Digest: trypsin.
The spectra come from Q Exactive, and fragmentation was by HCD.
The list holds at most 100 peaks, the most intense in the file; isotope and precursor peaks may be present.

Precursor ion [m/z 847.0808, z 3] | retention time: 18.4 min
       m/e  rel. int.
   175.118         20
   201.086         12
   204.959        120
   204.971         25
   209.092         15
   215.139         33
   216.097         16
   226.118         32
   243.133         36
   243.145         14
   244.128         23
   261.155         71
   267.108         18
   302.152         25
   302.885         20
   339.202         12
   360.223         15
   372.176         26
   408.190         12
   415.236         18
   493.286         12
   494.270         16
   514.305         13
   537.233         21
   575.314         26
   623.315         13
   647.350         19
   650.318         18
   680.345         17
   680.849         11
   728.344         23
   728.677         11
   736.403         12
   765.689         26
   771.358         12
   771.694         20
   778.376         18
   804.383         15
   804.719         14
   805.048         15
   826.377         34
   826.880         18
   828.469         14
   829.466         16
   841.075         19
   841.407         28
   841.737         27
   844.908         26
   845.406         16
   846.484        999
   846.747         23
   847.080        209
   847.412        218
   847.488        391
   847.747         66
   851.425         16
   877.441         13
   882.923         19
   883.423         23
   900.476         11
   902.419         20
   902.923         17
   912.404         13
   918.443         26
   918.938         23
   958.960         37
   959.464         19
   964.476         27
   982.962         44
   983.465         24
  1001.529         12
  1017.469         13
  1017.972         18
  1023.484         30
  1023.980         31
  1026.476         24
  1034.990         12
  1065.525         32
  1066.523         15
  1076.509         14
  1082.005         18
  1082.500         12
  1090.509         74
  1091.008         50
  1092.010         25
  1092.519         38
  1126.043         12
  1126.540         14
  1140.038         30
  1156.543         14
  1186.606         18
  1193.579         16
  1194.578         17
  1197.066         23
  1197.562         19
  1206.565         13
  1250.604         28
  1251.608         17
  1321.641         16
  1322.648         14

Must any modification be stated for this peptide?
Yes, the peptide is modified: deamidation on Q3.

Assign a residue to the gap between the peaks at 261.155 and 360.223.
The gap is 99.068, which matches valine (V), residue mass 99.068.

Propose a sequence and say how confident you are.
#1 KVQ(deam)HELDEAEERADIAESQVNK (secure)

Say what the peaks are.
261.155 = y2 +NK | 360.223 = y3 +V | 575.314 = y5 +SQ | 680.345 = y12++ | 844.908 = y15++ +EAE | 902.419 = y16++ +D | 958.960 = y17++ +L | 1023.484 = y18++ +E | 728.344 = y19+++ +H | 1156.543 = y20++ +Q(deam) | 771.358 = y20+++ | 804.383 = y21+++ +V | 494.270 = b4 | 623.315 = b5 +E | 736.403 = b6 +L | 851.425 = b7 +D | 826.377 = b14++ | 882.923 = b15++ +I | 918.443 = b16++ +A | 982.962 = b17++ +E | 1026.476 = b18++ +S | 1090.509 = b19++ +Q | 1140.038 = b20++ +V | 1197.066 = b21++ +N | 243.145 = y2-H2O | 244.128 = y2-NH3 | 339.202 = b3-H2O | 1017.469 = b18-H2O++ | 1082.005 = b19-NH3++ | 841.075 = p-H2O+++ | 847.080 = p+++ | 680.849 = y12++ isotope | 728.677 = y19+++ isotope | 771.694 = y20+++ isotope | 804.719 = y21+++ isotope | 805.048 = y21+++ 2nd isotope | 826.880 = b14++ isotope | 841.407 = p-H2O+++ isotope | 841.737 = p-H2O+++ 2nd isotope | 845.406 = y15++ isotope | 847.412 = p+++ isotope | 847.747 = p+++ 2nd isotope | 883.423 = b15++ isotope | 902.923 = y16++ isotope | 918.938 = b16++ isotope | 959.464 = y17++ isotope | 983.465 = b17++ isotope | 1017.972 = b18-H2O++ isotope | 1023.980 = y18++ isotope | 1082.500 = b19-NH3++ isotope | 1091.008 = b19++ isotope | 1197.562 = b21++ isotope